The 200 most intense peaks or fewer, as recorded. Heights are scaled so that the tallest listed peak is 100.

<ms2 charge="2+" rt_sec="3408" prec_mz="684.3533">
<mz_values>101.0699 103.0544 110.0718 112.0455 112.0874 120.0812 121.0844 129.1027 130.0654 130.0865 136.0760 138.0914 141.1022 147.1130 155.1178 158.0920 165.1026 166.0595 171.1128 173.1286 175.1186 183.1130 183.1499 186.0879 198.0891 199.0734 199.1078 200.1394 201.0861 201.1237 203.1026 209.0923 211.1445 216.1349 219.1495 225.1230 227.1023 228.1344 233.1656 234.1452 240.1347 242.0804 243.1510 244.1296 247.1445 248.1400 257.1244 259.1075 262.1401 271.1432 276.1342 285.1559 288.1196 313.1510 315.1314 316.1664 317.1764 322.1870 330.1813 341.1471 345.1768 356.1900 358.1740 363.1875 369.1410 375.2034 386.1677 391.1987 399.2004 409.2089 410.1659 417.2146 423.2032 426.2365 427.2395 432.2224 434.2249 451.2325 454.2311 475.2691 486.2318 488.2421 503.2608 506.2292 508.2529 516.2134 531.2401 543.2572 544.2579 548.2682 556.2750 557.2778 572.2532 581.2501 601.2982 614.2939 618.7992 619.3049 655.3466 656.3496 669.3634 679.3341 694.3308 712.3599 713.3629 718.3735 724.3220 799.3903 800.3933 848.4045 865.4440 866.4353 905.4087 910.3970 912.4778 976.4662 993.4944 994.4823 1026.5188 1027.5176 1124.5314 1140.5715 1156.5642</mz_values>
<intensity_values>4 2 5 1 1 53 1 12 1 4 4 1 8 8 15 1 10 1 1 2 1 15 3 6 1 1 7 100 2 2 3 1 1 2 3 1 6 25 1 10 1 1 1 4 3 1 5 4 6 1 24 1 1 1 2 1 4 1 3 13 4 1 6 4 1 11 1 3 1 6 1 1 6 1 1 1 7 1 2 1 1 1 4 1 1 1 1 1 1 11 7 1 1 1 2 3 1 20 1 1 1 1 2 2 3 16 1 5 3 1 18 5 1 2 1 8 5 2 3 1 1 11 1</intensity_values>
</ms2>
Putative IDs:
1. NIFQFVANAESK: almost certain, 99%
Monoisotopic mass: 1366.6881 Da
Mass error: +2.9 ppm
Intensity explained: 67%
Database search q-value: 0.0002
Measured neutral mass: 1366.692 Da
Peak labels: 101.0699 = imm. Q, 120.0812 = imm. F, 121.0844 = imm. F isotope, 129.1027 = y1-H2O, 130.0865 = y1-NH3, 147.1130 = y1, 158.0920 = internal AN-CO, 171.1128 = internal VA, 186.0879 = internal AN, 200.1394 = a2, 201.0861 = internal AE, 216.1349 = y2-H2O, 219.1495 = internal FV-CO, 228.1344 = b2, 234.1452 = y2, 247.1445 = internal FV, 248.1400 = internal FQ-CO, 257.1244 = internal ANA, 276.1342 = internal FQ, 285.1559 = internal VAN, 288.1196 = internal AES, 315.1314 = internal NAE, 345.1768 = y3-H2O, 356.1900 = internal VANA, 358.1740 = b3-NH3, 363.1875 = y3, 375.2034 = b3, 386.1677 = internal ANAE, 423.2032 = internal FQF, 432.2224 = internal FVAN, 434.2249 = y4, 475.2691 = a4, 486.2318 = b4-NH3, 503.2608 = b4, 531.2401 = y5-NH3, 548.2682 = y5, 601.2982 = y6-H2O, 619.3049 = y6, 718.3735 = y7, 865.4440 = y8, 976.4662 = y9-NH3, 993.4944 = y9, 1140.5715 = y10
Another precursor seems to contribute: LPENLSGVFFDK [z=2] - 211.1445 = b2, 262.1401 = y2, 409.2089 = y3, 454.2311 = b4, 556.2750 = y4, 655.3466 = y5, 912.4778 = y8

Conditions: The peptides come from proteins digested with trypsin. Data acquired on Q Exactive.